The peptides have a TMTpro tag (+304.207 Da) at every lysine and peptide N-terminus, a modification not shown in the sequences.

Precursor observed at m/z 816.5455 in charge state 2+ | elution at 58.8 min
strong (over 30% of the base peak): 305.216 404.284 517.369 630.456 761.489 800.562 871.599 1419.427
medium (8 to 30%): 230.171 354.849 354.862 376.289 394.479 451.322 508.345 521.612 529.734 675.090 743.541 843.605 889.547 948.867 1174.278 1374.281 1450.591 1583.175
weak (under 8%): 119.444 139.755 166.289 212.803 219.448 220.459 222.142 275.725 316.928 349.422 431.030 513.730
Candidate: VLLLGAPGVGK
ID confidence: confident, 99%
Error: +8.2 ppm; Share of listed intensity explained: 64%; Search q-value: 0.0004; Source protein: GTP-binding protein RAD (Rrad, O88667); Species: Mus musculus; Measured neutral mass: 1631.076 Da; Stretches of unproven order: P7-V9
Fragment matches: y1 (451.322) | y2 (508.345) | y5 (761.489) | y7 (889.547) | b1 (404.284) | b2 (517.369) | b3 (630.456) | b4 (743.541) | b5 (800.562) | b6 (871.599) | a1 (376.289) | a6 (843.605) | intact tag (305.216)

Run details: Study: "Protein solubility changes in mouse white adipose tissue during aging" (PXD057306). The analysed material came from Mus musculus. Conditions of this sample: run type: fraction series; material: white adipose tissue; fraction: basic pH reverse phase fraction 12. The enzyme used for digestion was trypsin. Instrument: Q Exactive HF, HCD.